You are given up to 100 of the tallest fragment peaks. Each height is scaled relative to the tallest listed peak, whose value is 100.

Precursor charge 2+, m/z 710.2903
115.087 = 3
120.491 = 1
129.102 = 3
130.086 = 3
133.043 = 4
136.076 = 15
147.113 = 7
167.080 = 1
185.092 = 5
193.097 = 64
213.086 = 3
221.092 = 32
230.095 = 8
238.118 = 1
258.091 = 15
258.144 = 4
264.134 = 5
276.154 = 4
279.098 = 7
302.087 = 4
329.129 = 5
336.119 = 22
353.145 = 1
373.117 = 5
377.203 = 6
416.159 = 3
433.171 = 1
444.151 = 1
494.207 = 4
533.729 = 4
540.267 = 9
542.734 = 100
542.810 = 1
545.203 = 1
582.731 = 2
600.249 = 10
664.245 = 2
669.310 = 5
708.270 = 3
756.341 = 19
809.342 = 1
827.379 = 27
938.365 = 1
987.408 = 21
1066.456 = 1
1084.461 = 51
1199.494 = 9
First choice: GYDPC[+57.0215]ASEYTEK
Match probability: 99%
Other contenders: none
Chemical formula: C60H86N14O24S
Calculated mass: 1418.5660 Da
Bond coverage: 10 of 11
Cleavage: one end was not made by the enzyme
Residues whose order the peaks leave open: G1-Y2
Peak assignments:
y9 2+ 542.73
a2 193.10
y9 1084.46
b2 221.09
y7 827.38
b3 336.12
y8 987.41
y6 756.34
int(PC[+57.0215]) 258.09
imm Y 136.08
y10 2+ 600.25
y4 540.27
y10 1199.49
int(PC[+57.0215]-CO) 230.10
y1 147.11
int(YD) 279.10
y3 377.20
int(DP-CO) 185.09
int(DPC[+57.0215]) 373.12
y5 669.31
int(PC[+57.0215]A) 329.13
imm C(cam) 133.04
y8 2+ 494.21
y9-H2O 2+ 533.73
y2 276.15
y2-H2O 258.14
int(DP) 213.09
y1-H2O 129.10
int(PC[+57.0215]ASEY) 708.27
y1-NH3 130.09
int(PC[+57.0215]AS) 416.16
b6 664.25
y9-H2O 1066.46
int(PC[+57.0215]ASE) 545.20
int(DPC[+57.0215]A) 444.15
b4 433.17

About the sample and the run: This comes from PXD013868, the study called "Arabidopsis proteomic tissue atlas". Taxon: Arabidopsis thaliana. Proteins were digested with trypsin. Spectra were acquired by HCD fragmentation; the instrument was Q Exactive HF.